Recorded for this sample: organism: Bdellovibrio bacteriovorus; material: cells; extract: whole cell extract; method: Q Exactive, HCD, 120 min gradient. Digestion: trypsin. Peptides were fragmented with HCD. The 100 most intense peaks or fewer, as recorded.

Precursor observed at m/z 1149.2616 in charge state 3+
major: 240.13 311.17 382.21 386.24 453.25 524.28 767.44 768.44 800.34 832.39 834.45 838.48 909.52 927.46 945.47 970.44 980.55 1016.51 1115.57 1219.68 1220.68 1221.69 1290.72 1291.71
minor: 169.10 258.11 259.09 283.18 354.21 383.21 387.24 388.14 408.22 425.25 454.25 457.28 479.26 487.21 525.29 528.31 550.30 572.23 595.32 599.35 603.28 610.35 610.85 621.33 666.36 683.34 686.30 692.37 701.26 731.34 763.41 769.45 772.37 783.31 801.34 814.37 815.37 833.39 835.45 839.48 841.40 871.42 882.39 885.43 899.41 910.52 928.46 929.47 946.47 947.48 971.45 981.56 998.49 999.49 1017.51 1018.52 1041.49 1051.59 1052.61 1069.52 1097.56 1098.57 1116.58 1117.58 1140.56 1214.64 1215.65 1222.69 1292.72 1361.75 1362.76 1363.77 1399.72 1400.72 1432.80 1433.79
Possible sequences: {"MITGAEQTIAVVNAQEEEVAAAPAAAAAPAAAAPAAK": "almost certain"}
PTMs: none
Calculated monoisotopic mass: 3444.7559 Da
Precursor error: +2.1 ppm
Matched intensity: 79%
Residues the ladder does not order: M1-E6, N13-A14, Q15-V19, P23-A24, P29-A30, P34-K37
Ion assignments: y(4) (386.24), y(5) (457.28), y(6) (528.31), y(7) (599.35), y(9) (767.44), y(10) (838.48), y(11) (909.52), y(12) (980.55), y(13) (1051.59), y(15) (1219.68), y(15)²⁺ (610.35), y(16) (1290.72), y(17) (1361.75), y(18) (1432.80), b(6) (603.28), b(7) (731.34), b(8) (832.39), b(9) (945.47), b(10) (1016.51), b(11) (1115.57), b(12) (1214.64), b(14) (1399.72), b(8)-H2O (814.37), b(9)-H2O (927.46), b(10)-H2O (998.49), b(11)-H2O (1097.56), internal-AP (169.10), internal-AAP (240.13), internal-EQ (258.11), internal-EE (259.09), internal-AAAP (311.17), internal-PAAAA (382.21), internal-EEE (388.14), internal-PAAAAA (453.25), internal-PAAAAP (479.26), internal-PAAAA 13C (383.21), y(4) 13C (387.24), internal-PAAAAA 13C (454.25), y(15)²⁺ 13C (610.85), y(9) 13C (768.44), y(9) 13C2 (769.45), b(8)-H2O 13C (815.37), b(8) 13C (833.39), y(10) 13C (839.48), y(11) 13C (910.52), b(9)-H2O 13C (928.46), b(9)-H2O 13C2 (929.47), b(9) 13C (946.47), b(9) 13C2 (947.48), y(12) 13C (981.56), b(10)-H2O 13C (999.49), b(10) 13C (1017.51), b(10) 13C2 (1018.52), b(11)-H2O 13C (1098.57), b(11) 13C (1116.58), b(11) 13C2 (1117.58), b(12) 13C (1215.65), y(15) 13C (1220.68), y(15) 13C2 (1221.69), y(15) 13C3 (1222.69), y(16) 13C (1291.71), y(16) 13C2 (1292.72), y(17) 13C (1362.76), y(17) 13C2 (1363.77), b(14) 13C (1400.72)